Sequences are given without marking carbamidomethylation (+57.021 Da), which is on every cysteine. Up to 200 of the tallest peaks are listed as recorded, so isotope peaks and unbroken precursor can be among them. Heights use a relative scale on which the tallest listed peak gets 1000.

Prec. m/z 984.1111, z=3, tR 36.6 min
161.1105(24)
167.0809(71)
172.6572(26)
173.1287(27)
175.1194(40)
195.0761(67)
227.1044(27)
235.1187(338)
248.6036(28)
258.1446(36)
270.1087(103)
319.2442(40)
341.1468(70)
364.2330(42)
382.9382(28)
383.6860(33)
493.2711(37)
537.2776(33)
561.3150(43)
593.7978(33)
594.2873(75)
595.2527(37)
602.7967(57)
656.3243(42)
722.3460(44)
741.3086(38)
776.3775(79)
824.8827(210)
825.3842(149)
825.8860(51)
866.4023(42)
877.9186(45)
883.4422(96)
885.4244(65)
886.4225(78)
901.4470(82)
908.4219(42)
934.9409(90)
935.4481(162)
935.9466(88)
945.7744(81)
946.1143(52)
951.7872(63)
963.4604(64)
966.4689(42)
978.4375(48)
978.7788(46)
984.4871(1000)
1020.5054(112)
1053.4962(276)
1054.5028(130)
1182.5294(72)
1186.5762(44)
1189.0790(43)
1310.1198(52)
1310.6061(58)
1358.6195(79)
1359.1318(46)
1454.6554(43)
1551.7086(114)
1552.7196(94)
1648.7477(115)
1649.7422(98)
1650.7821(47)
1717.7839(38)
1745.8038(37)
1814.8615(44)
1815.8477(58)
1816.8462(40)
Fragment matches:
| m/z | ion |
|---|---|
| 175.1194 | y1 +R |
| 594.2873 | y6 |
| 722.3460 | y7 +Q |
| 1053.4962 | y10 +PAY |
| 1182.5294 | y11 +E |
| 1454.6554 | y14 +GSQ |
| 1551.7086 | y15 +P |
| 1648.7477 | y16 +P |
| 824.8827 | y16++ |
| 1358.6195 | y26++ |
| 235.1187 | b2 +HP |
| 901.4470 | b9 |
| 1717.7839 | y17-H3PO4 |
| 1814.8615 | y18-H3PO4 |
| 656.3243 | b7-H2O |
| 883.4422 | b9-H2O |
| 1020.5054 | b10-H2O |
| 602.7967 | b12-H3PO4++ |
| 978.4375 | prec-NH3+++ |
| 227.1044 | internal-EP |
| 270.1087 | internal-PGD |
| 341.1468 | internal-PGDA |
| 561.3150 | internal-PVLNH |
| 825.3842 | y16++ isotope |
| 825.8860 | y16++ 2nd isotope |
| 978.7788 | prec-NH3+++ isotope |
| 1054.5028 | y10 isotope |
| 1359.1318 | y26++ isotope |
| 1552.7196 | y15 isotope |
| 1649.7422 | y16 isotope |
Rank 1: HPGDAPVLNHPS(ph)PPGSQEPAYQGSTSSR
ID confidence: 90%
Modifications: phosphorylation on S12
Elemental formula: C122H185N38O46P
Monoisotopic mass: 2949.3043 Da
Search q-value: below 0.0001
Protein match: Rho guanine nucleotide exchange factor 11 (Arhgef11, Q68FM7)
Position in protein: 1114-1141
Organism: Mus musculus
Precursor neutral mass: 2949.311 Da

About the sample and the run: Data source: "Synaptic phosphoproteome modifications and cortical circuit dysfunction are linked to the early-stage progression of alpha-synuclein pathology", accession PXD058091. Sample source (organism): Mus musculus. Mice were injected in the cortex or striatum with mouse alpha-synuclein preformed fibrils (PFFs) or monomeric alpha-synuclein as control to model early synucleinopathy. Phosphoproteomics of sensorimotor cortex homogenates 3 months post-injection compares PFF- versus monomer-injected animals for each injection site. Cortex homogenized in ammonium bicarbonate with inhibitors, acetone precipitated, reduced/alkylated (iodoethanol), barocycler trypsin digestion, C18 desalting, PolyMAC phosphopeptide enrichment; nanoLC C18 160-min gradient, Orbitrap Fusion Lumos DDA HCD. Conditions of this sample: strain: C57; material: sensorimotor cortex homogenate; treatment: alpha-synuclein preformed fibrils; time: 3 months post-injection; extract: phosphopeptide enrichment (PolyMAC). Enzyme used for proteolysis: trypsin. Spectra from Orbitrap Fusion Lumos, fragmentation method HCD.